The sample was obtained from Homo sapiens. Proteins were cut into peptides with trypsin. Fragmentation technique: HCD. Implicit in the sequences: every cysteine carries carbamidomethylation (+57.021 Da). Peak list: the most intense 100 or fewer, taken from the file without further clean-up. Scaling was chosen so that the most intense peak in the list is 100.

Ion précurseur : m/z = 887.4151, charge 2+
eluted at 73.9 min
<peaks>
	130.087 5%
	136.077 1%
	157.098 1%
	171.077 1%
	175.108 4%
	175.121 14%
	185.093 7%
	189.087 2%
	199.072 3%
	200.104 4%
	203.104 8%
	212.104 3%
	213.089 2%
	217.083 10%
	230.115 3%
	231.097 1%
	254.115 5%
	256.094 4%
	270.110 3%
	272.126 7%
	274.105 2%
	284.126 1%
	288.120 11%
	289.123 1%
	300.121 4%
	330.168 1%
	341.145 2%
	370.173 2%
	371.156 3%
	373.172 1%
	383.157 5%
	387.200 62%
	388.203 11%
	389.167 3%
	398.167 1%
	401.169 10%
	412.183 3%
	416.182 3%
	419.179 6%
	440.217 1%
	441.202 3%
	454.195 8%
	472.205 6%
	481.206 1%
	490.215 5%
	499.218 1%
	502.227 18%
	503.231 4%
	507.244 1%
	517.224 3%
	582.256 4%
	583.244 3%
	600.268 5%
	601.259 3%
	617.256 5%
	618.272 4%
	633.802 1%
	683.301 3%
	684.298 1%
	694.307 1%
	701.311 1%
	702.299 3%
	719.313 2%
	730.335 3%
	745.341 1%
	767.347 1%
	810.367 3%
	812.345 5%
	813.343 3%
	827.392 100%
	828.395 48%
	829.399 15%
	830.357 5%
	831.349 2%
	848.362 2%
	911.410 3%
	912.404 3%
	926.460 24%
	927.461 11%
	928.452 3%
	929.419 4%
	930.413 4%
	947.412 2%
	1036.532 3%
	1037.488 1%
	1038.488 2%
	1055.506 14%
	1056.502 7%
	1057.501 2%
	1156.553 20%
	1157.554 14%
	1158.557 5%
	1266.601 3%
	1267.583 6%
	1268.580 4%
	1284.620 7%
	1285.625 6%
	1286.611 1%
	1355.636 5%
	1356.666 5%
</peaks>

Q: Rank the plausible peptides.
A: TTSEAQTEVPLDDPDR
ID confidence: 0.99

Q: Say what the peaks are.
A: 827.39 = y7+; 387.20 = y3+; 828.40 = y7+ iso1; 926.46 = y8+; 1156.55 = y10+; 502.23 = y4+; 829.40 = y7+ iso2; 175.12 = y1+; 1055.51 = y9+; 1157.55 = y10+ iso1; 288.12 = int. SEA; 927.46 = y8+ iso1; 388.20 = y3+ iso1; 217.08 = int. SE; 401.17 = b4-H2O+; 203.10 = b2+; 272.13 = b3-H2O+; 185.09 = b2-H2O+; 1056.50 = y9+ iso1; 1284.62 = y11+; 472.21 = b5-H2O+; 1267.58 = y11-NH3+; 419.18 = b4+; 1285.63 = y11+ iso1; 600.27 = b6-H2O+; 1355.64 = y12+; 1158.56 = y10+ iso2; 490.22 = b5+; 830.36 = b8-H2O+; 617.26 = y5+; 175.11 = a2+; 503.23 = y4+ iso1; 200.10 = int. AQ; 929.42 = b9-H2O+; 1268.58 = y11-NH3+ iso1; 618.27 = b6+; 230.12 = int. QT; 441.20 = int. PLDD; 212.10 = int. QT-H2O; 1266.60 = y11-H2O+; 199.07 = int. SE-H2O; 702.30 = b7-NH3+; 810.37 = y7-NH3+; 389.17 = int. TSEA; 730.34 = y6+; 416.18 = int. SEAQ; 270.11 = int. SEA-H2O; 848.36 = b8+; 1057.50 = y9+ iso2; 1038.49 = y9-NH3+; 189.09 = int. TS; 213.09 = int. DP; 370.17 = y3-NH3+; 831.35 = b8-NH3+; 701.31 = b7-H2O+; 231.10 = int. TE; 633.80 = y11-H2O++; 171.08 = int. TS-H2O; 330.17 = int. TEV; 1037.49 = y9-H2O+; 289.12 = int. SEA iso1

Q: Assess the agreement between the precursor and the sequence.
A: A theoretical m/z of 887.4105 puts the error at +5.2 ppm.